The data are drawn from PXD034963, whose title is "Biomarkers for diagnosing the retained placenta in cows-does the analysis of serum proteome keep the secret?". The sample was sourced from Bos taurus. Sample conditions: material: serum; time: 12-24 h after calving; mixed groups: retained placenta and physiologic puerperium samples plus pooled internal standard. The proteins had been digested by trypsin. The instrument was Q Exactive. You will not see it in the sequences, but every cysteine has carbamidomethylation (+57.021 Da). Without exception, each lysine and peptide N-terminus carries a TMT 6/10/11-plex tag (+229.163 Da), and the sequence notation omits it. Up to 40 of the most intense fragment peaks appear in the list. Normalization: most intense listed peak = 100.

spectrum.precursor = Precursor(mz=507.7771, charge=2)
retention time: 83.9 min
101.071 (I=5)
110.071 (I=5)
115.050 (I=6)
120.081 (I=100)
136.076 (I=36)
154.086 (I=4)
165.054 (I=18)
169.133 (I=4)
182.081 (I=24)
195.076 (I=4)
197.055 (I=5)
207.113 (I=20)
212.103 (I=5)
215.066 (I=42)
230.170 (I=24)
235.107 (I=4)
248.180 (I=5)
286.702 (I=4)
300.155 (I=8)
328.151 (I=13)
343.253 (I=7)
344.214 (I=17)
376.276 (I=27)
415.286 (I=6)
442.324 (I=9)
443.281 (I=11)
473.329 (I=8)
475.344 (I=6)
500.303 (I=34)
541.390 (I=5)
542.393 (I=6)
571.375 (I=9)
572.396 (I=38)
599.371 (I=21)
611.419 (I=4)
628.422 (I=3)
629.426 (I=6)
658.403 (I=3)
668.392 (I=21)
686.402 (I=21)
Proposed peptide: NVGVSFY
Match probability: 99%
Formula: C45[13C]4H72N9[15N]O13
Precursor error: +1.1 ppm
Share of listed intensity explained: 59%
Order not shown by the fragments: none
Marked peaks: 120.08: imm. F | 136.08: imm. Y | 182.08: y1 | 207.11: int. SF-CO | 230.17: tag ion | 235.11: int. SF | 344.21: b1 | 415.29: a2 | 443.28: b2 | 500.30: b3 | 571.38: a4 | 599.37: b4 | 658.40: a5 | 668.39: b5-H2O | 686.40: b5